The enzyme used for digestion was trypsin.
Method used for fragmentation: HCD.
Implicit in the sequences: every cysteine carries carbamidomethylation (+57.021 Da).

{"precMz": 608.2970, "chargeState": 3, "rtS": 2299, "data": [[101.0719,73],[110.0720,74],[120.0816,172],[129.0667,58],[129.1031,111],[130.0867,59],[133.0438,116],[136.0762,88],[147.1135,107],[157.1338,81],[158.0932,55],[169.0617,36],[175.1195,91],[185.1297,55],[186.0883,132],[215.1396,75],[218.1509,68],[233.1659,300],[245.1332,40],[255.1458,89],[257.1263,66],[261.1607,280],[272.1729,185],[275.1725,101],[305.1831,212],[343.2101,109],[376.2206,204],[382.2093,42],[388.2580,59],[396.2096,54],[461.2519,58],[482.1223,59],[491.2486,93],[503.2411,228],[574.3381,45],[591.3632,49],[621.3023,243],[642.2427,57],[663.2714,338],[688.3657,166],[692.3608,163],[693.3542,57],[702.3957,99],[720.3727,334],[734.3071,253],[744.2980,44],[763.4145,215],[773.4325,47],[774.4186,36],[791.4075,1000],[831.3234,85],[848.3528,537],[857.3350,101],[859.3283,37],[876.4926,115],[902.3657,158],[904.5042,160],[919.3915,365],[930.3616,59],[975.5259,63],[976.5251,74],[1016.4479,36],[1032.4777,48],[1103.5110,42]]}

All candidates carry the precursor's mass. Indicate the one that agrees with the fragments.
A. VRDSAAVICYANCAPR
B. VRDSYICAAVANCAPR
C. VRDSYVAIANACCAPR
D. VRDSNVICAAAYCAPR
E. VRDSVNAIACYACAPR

C: VRDSYVAIANACCAPR.

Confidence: almost certain
Fragment assignments: y1 = 175.1195, y2 = 272.1729, y3 = 343.2101, y4 = 503.2411, y5 = 663.2714, y6 = 734.3071, y7 = 848.3528, y8 = 919.3915, y9 = 1032.4777, y10 = 1103.5110, b5 = 621.3023, b6 = 720.3727, b7 = 791.4075, b7^2+ = 396.2096, b9 = 975.5259, y1-NH3 = 158.0932, y2-NH3 = 255.1458, y7-NH3 = 831.3234, y8-NH3 = 902.3657, a7 = 763.4145, int(AI-CO) = 157.1338, int(AI) = 185.1297, int(AN) = 186.0883, int(ANA) = 257.1263, imm(C(cam)) = 133.0438, imm(Y) = 136.0762, b9 M+1 = 976.5251